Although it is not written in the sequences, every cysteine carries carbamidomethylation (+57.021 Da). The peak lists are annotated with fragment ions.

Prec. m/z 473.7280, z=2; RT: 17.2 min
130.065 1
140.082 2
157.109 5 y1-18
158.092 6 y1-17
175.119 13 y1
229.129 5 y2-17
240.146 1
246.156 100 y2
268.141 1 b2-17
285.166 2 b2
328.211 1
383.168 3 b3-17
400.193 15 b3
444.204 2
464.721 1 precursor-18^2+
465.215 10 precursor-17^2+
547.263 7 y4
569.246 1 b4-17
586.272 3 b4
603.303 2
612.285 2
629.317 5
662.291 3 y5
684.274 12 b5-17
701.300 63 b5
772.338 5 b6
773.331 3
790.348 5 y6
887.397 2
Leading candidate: RQDWDAR [99%]
Modifications: none
Molecular formula: C39H59N15O13
Precursor error: -0.2 ppm
Measured neutral mass: 945.441 Da

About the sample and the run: This one is from Dicentrarchus labrax. Sample conditions: material: blood serum. Protease for the digest: trypsin. Mass spectrometer used: Orbitrap Exploris 480.